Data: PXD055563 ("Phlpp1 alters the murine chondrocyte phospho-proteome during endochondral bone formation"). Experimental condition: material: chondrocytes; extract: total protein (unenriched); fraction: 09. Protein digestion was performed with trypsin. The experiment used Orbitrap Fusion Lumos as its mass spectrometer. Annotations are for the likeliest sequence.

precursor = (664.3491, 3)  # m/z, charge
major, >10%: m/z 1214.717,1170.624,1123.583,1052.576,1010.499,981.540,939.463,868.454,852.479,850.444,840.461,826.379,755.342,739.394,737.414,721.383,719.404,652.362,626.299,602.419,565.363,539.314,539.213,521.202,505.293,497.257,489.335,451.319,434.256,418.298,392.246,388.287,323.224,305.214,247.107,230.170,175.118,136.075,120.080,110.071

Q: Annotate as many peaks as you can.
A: 175.118 = y1 +R; 497.257 = y4 +GQH; 626.299 = y5 +E; 755.342 = y6 +E; 826.379 = y7 +A; 939.463 = y8 +L; 1010.499 = y9 +A; 1123.583 = y10 +L; 392.246 = b1 +(tmtpro)-S; 539.314 = b2 +F; 737.414 = b4 +PT; 868.454 = b5 +M; 981.540 = b6 +L; 1052.576 = b7 +A; 719.404 = b4-H2O; 850.444 = b5-H2O; 840.461 = a5; 110.071 = imm(H); 120.080 = imm(F); 305.214 = tag ion

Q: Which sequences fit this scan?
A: (tmtpro)-SFPTMLALAEEGQHR, 99%

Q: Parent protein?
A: CST complex subunit CTC1 (Ctc1, Q5SUQ9), residues 546 to 560.

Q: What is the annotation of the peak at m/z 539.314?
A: m/z 539.314 corresponds to b2, i.e. the first 2 residues (SF), charge 1+.